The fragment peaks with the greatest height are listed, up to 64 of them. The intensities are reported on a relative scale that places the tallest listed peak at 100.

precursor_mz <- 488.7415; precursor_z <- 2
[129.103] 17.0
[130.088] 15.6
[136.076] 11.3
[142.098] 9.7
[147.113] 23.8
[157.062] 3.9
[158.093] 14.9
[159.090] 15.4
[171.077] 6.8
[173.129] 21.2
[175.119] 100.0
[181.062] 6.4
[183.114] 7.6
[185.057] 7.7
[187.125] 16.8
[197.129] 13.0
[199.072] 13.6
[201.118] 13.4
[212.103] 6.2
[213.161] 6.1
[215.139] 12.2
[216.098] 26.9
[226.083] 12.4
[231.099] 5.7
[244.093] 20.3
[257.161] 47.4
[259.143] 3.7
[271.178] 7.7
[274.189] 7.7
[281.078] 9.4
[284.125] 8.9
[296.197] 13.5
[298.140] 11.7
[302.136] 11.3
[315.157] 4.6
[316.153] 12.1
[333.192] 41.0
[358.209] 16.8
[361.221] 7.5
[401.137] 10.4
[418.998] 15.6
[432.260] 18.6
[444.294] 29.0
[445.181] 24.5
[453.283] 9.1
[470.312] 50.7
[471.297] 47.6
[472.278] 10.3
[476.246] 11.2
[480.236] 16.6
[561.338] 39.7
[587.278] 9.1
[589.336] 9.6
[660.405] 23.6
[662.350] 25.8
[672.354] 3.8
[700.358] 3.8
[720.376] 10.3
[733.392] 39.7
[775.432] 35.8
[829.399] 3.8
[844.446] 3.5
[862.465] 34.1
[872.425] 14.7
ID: NEATEVWK
Chance of being right: 0.98
Modified residues: none
Formula: C43H65N11O15
Monoisotopic mass: 975.4662 Da
Mass error: +2.3 ppm
Intensity explained: 25%
Bond coverage: 5 of 7
Neutral mass: 975.468 Da
Residues the ladder does not order: N1-E2, T4-E5
Ions assigned: {"y1-H2O": 129.103, "y1-NH3": 130.088, "y1": 147.113, "imm W": 159.090, "a2": 216.098, "b2-H2O": 226.083, "b2": 244.093, "internal EAT-H2O": 284.125, "internal EAT": 302.136, "y2": 333.192, "y3": 432.260, "y5": 662.350, "y6": 733.392}

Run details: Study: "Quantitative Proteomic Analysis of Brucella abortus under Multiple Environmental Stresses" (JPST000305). Organism(s): Brucella abortus. Sample details: strain: 104-M; material: cells. Proteolysis was carried out with trypsin. Spectrometer: Q Exactive.